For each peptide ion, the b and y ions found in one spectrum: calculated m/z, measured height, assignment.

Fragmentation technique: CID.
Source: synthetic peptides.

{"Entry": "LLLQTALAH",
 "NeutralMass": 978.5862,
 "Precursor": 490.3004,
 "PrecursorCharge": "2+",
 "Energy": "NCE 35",
 "ms2": [[156.077, 3, "y1"], [227.175, 56, "b2"], [340.259, 28, "b3"], [377.216, 48, "y7^2+"], [411.235, 18, "y4"], [433.758, 10, "y8^2+"], [468.318, 18, "b4"], [512.283, 37, "y5"], [569.366, 6, "b5"], [640.341, 45, "y6"], [753.425, 100, "y7"], [824.524, 2, "b8"], [866.509, 3, "y8"]]}

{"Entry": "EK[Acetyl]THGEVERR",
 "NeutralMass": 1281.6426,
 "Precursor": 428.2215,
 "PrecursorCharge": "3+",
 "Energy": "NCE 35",
 "ms2": [[166.114, 35, "y2^2+"], [175.119, 8, "y1"], [201.105, 2, "b3^2+"], [280.169, 46, "y4^2+"], [298.145, 1, "b5^2+"], [300.155, 26, "b2"], [331.220, 6, "y2"], [344.690, 2, "y5^2+"], [362.667, 12, "b6^2+"], [373.201, 17, "y6^2+"], [401.203, 11, "b3"], [412.201, 37, "b7^2+"], [441.731, 31, "y7^2+"], [460.263, 10, "y3"], [476.722, 8, "b8^2+"], [492.254, 100, "y8^2+"], [538.262, 2, "b4"], [554.773, 9, "b9^2+"], [559.331, 5, "y4"], [577.307, 6, "y9^2+"], [595.283, 2, "b5"], [724.326, 4, "b6"], [952.437, 4, "b8"]]}

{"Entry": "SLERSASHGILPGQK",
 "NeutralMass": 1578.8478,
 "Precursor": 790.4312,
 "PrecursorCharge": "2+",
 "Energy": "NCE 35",
 "ms2": [[332.193, 4, "y3"], [429.246, 55, "y4"], [434.717, 5, "b8^2+"], [463.228, 2, "b9^2+"], [486.267, 2, "b4"], [519.770, 4, "b10^2+"], [542.330, 19, "y5"], [547.801, 2, "y11^2+"], [573.299, 8, "b5"], [576.312, 11, "b11^2+"], [624.838, 16, "b12^2+"], [644.336, 6, "b6"], [653.349, 5, "b13^2+"], [655.414, 4, "y6"], [690.373, 4, "y13^2+"], [712.435, 8, "y7"], [717.378, 17, "b14^2+"], [731.368, 7, "b7"], [746.915, 11, "y14^2+"], [849.494, 2, "y8"], [868.427, 13, "b8"], [925.449, 6, "b9"], [936.526, 4, "y9"], [1038.533, 28, "b10"], [1094.595, 4, "y11"], [1151.617, 100, "b11"], [1248.670, 1, "b12"], [1305.691, 4, "b13"], [1433.750, 1, "b14"]]}

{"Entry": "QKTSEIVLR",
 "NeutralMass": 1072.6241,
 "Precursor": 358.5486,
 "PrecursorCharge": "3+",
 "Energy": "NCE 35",
 "ms2": [[129.084, 2, "b2^2+"], [175.119, 15, "y1"], [194.139, 15, "y3^2+"], [250.681, 24, "y4^2+"], [257.161, 2, "b2"], [288.203, 60, "y2"], [315.203, 2, "y5^2+"], [344.187, 30, "b6^2+"], [387.271, 100, "y3"], [393.721, 8, "b7^2+"], [409.243, 4, "y7^2+"], [445.241, 1, "b4"], [450.263, 1, "b8^2+"], [473.290, 5, "y8^2+"], [500.355, 25, "y4"], [574.283, 10, "b5"], [687.367, 5, "b6"]]}

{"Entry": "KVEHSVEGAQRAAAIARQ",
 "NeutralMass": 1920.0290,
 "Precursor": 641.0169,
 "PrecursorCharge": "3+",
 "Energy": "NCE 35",
 "ms2": [[228.171, 2, "b2"], [340.690, 3, "b6^2+"], [357.213, 6, "b3"], [374.215, 2, "y3"], [428.759, 1, "y8^2+"], [469.241, 1, "b9^2+"], [487.299, 3, "y4"], [492.789, 3, "y9^2+"], [494.272, 10, "b4"], [528.307, 2, "y10^2+"], [533.270, 1, "b10^2+"], [556.818, 54, "y11^2+"], [558.336, 8, "y5"], [581.304, 4, "b5"], [611.320, 6, "b11^2+"], [621.339, 19, "y12^2+"], [629.373, 22, "y6"], [670.873, 16, "y13^2+"], [680.373, 3, "b6"], [682.357, 4, "b13^2+"], [700.410, 7, "y7"], [714.389, 86, "y14^2+"], [717.876, 4, "b14^2+"], [774.418, 18, "b15^2+"], [782.919, 95, "y15^2+"], [809.415, 10, "b7"], [847.440, 100, "y16^2+"], [866.437, 2, "b8"], [887.987, 15, "b17^2+"], [896.974, 47, "y17^2+"]]}

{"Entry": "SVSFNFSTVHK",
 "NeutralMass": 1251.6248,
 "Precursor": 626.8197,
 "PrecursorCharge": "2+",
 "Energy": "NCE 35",
 "ms2": [[187.108, 3, "b2"], [274.140, 4, "b3"], [284.172, 5, "y2"], [383.240, 3, "y3"], [416.719, 3, "y7^2+"], [484.288, 8, "y4"], [490.253, 9, "y8^2+"], [533.769, 100, "y9^2+"], [535.251, 3, "b5"], [553.767, 2, "b10^2+"], [571.320, 15, "y5"], [583.304, 4, "y10^2+"], [682.320, 2, "b6"], [718.388, 17, "y6"], [832.431, 26, "y7"], [979.500, 12, "y8"], [1066.532, 38, "y9"], [1106.526, 11, "b10"]]}

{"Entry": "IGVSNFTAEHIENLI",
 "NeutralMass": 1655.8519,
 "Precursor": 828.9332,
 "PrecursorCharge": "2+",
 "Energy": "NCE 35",
 "ms2": [[270.181, 1, "b3"], [357.213, 3, "b4"], [359.229, 2, "y3"], [471.256, 4, "b5"], [488.271, 3, "y4"], [528.759, 3, "b10^2+"], [585.301, 4, "b11^2+"], [601.356, 9, "y5"], [618.325, 4, "b6"], [649.822, 6, "b12^2+"], [650.830, 9, "y11^2+"], [694.346, 6, "y12^2+"], [706.844, 100, "b13^2+"], [719.372, 4, "b7"], [738.414, 12, "y6"], [743.880, 5, "y13^2+"], [763.386, 81, "b14^2+"], [772.391, 22, "y14^2+"], [790.409, 4, "b8"], [867.457, 7, "y7"], [919.452, 4, "b9"], [938.494, 13, "y8"], [1039.542, 23, "y9"], [1056.511, 12, "b10"], [1169.595, 19, "b11"], [1186.610, 10, "y10"], [1298.638, 26, "b12"], [1300.653, 8, "y11"], [1387.685, 8, "y12"], [1412.680, 9, "b13"]]}

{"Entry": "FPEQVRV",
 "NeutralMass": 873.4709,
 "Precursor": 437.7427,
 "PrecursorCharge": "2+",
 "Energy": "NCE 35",
 "ms2": [[245.128, 7, "b2"], [274.187, 7, "y2"], [364.208, 100, "y6^2+"], [373.256, 5, "y3"], [374.171, 4, "b3"], [379.203, 10, "b6^2+"], [501.314, 10, "y4"], [502.230, 4, "b4"], [601.298, 1, "b5"], [630.357, 26, "y5"], [727.410, 10, "y6"]]}

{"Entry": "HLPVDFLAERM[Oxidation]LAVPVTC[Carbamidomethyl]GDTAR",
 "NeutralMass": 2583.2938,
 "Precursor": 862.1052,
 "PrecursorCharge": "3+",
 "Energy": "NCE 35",
 "ms2": [[251.150, 3, "b2"], [488.729, 2, "y9^2+"], [538.264, 1, "y10^2+"], [562.298, 2, "b5"], [630.324, 1, "y12^2+"], [679.283, 1, "y6"], [703.842, 1, "y13^2+"], [719.879, 3, "b12^2+"], [755.398, 9, "b13^2+"], [780.331, 3, "y7"], [781.893, 3, "y14^2+"], [804.932, 20, "b14^2+"], [822.451, 2, "b7"], [846.414, 3, "y15^2+"], [853.458, 8, "b15^2+"], [893.488, 2, "b8"], [938.474, 1, "y17^2+"], [976.452, 13, "y9"], [1012.009, 7, "y18^2+"], [1062.042, 7, "b19^2+"], [1069.522, 1, "y19^2+"], [1075.520, 2, "y10"], [1119.056, 3, "y20^2+"], [1146.557, 2, "y11"], [1167.583, 100, "y21^2+"], [1170.080, 2, "b21^2+"], [1178.632, 2, "b10"], [1205.598, 1, "b22^2+"], [1224.125, 4, "y22^2+"]]}

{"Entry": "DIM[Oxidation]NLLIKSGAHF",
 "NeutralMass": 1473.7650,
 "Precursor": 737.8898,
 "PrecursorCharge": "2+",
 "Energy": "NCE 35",
 "ms2": [[229.118, 3, "b2"], [303.145, 17, "y2"], [374.182, 5, "y3"], [376.154, 17, "b3"], [431.204, 9, "y4"], [490.197, 14, "b4"], [493.295, 3, "y9^2+"], [518.236, 44, "y5"], [522.792, 5, "b9^2+"], [550.317, 9, "y10^2+"], [551.302, 3, "b10^2+"], [586.821, 18, "b11^2+"], [603.281, 52, "b5"], [623.834, 58, "y11^2+"], [646.331, 100, "y6"], [655.350, 85, "b12^2+"], [680.376, 53, "y12^2+"], [716.365, 47, "b6"], [759.415, 67, "y7"], [829.449, 24, "b7"], [872.499, 92, "y8"], [957.544, 3, "b8"], [985.583, 17, "y9"], [1044.576, 8, "b9"], [1099.626, 26, "y10"], [1101.597, 5, "b10"], [1172.634, 20, "b11"], [1246.661, 3, "y11"]]}

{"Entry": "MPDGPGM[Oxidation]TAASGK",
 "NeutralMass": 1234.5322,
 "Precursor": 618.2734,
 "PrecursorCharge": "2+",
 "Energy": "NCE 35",
 "ms2": [[204.134, 3, "y2"], [229.101, 3, "b2"], [291.166, 10, "y3"], [344.127, 14, "b3"], [362.203, 6, "y4"], [401.149, 9, "b4"], [418.203, 8, "y9^2+"], [433.241, 4, "y5"], [446.713, 6, "y10^2+"], [504.227, 7, "y11^2+"], [534.288, 10, "y6"], [552.753, 100, "y12^2+"], [681.324, 4, "y7"], [702.259, 2, "b7"], [738.345, 3, "y8"], [803.306, 2, "b8"], [835.398, 20, "y9"], [874.343, 5, "b9"], [892.419, 29, "y10"], [945.380, 4, "b10"], [1007.446, 21, "y11"], [1032.412, 3, "b11"], [1089.434, 2, "b12"], [1104.499, 10, "y12"]]}

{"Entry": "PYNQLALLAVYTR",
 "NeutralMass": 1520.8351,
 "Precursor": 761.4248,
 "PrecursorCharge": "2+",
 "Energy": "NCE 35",
 "ms2": [[261.123, 7, "b2"], [276.167, 4, "y2"], [361.713, 2, "y6^2+"], [375.166, 16, "b3"], [439.230, 33, "y3"], [503.225, 19, "b4"], [538.298, 36, "y4"], [574.345, 2, "y10^2+"], [609.336, 67, "y5"], [616.309, 29, "b5"], [631.367, 3, "y11^2+"], [687.346, 19, "b6"], [712.898, 3, "y12^2+"], [722.420, 52, "y6"], [800.430, 17, "b7"], [835.504, 55, "y7"], [906.541, 100, "y8"], [913.514, 24, "b8"], [984.551, 19, "b9"], [1019.625, 37, "y9"], [1083.620, 17, "b10"], [1147.683, 17, "y10"], [1246.683, 4, "b11"], [1261.726, 30, "y11"], [1347.731, 2, "b12"], [1424.790, 2, "y12"]]}

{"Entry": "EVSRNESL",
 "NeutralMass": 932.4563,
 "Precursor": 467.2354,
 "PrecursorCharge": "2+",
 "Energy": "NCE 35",
 "ms2": [[132.102, 3, "y1"], [219.134, 100, "y2"], [229.118, 17, "b2"], [348.177, 7, "y3"], [353.180, 15, "y6^2+"], [358.172, 62, "b6^2+"], [401.688, 45, "b7^2+"], [402.714, 12, "y7^2+"], [586.294, 5, "b5"], [618.321, 13, "y5"], [705.353, 68, "y6"], [715.337, 28, "b6"], [802.369, 23, "b7"]]}